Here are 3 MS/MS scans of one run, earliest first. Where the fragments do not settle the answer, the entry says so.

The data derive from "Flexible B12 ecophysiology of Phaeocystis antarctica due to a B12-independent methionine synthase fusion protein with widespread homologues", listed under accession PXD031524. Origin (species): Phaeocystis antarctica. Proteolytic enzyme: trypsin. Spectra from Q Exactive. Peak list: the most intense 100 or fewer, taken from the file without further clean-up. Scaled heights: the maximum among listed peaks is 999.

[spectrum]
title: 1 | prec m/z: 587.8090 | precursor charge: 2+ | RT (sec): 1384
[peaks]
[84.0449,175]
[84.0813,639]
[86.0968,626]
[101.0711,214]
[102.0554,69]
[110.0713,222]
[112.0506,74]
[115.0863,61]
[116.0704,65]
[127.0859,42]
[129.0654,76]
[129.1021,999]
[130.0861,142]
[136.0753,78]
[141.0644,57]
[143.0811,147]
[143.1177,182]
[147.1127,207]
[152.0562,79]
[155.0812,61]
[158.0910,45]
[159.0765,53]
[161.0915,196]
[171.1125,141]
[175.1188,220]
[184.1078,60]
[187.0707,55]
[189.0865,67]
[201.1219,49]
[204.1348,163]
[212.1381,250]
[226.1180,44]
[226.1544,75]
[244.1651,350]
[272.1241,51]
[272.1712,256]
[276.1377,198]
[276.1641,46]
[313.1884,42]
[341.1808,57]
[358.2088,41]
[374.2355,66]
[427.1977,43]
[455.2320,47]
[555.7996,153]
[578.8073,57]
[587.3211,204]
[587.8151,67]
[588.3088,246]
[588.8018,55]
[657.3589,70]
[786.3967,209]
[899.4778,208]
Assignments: 147.1127: y1 +K, 244.1651: y2 +P, 358.2088: y3 +N, 657.3589: y6 +EGL, 786.3967: y7 +E, 899.4778: y8 +I, 276.1377: b2 +M[+15.9949]K, 129.1021: y1-H2O, 130.0861: y1-NH3, 226.1544: y2-H2O, 341.1808: y3-NH3, 212.1381: b2-CH4SO, 578.8073: prec-H2O^2, 84.0449: E-H2O immonium, 84.0813: K-NH3 immonium, 86.0968: L/I immonium, 102.0554: E immonium
ID: M[+15.9949]KIEEGLNPK, 0.90

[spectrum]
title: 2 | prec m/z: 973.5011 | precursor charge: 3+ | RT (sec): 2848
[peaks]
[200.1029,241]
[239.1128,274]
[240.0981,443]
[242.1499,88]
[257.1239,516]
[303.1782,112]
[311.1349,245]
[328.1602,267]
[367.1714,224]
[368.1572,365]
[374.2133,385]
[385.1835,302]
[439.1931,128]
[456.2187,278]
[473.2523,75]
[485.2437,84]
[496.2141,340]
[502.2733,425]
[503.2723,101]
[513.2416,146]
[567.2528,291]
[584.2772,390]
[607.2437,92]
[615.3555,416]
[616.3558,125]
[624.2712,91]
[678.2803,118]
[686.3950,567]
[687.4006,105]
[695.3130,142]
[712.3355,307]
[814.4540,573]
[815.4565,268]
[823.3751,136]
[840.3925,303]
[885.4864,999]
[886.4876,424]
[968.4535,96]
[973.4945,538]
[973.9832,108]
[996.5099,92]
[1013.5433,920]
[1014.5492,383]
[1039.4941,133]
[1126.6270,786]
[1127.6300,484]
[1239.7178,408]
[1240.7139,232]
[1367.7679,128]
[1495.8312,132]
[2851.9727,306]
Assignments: 303.1782: y2 +QR, 374.2133: y3 +A, 502.2733: y4 +Q, 615.3555: y5 +L, 686.3950: y6 +A, 485.2437: y4-NH3, 503.2723: y4 iso1, 616.3558: y5 iso1, 687.4006: y6 iso1
ID: LTKRQYEHEVSWSTSTWLALQAQR, 0.60; or something unlisted, 0.40

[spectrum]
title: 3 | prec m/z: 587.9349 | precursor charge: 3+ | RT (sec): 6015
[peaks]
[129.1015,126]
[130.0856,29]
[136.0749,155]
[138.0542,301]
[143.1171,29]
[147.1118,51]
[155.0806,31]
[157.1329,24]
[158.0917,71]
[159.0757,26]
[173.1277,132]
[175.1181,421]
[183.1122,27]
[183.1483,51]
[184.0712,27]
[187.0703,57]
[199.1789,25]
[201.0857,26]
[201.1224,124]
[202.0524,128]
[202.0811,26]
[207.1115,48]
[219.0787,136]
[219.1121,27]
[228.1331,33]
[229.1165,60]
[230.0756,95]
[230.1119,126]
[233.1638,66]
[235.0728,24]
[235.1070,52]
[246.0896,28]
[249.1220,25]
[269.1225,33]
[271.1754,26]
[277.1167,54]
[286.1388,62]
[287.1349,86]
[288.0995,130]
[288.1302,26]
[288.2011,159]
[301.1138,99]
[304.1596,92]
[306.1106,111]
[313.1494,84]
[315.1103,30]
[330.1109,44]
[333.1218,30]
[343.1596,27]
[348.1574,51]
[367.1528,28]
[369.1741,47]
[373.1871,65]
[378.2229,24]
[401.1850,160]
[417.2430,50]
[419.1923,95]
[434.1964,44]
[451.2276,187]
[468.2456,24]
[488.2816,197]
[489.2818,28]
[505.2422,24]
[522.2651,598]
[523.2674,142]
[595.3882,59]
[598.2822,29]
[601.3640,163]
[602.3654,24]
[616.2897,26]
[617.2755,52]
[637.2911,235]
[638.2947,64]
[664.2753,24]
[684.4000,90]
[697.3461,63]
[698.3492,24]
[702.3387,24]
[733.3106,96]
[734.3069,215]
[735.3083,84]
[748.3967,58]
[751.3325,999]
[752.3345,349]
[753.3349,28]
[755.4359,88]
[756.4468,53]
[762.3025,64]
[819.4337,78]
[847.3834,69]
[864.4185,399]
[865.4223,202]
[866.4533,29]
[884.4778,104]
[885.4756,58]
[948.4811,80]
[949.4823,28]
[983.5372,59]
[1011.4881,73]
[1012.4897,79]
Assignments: no ion series assigned
ID: no peptide assigned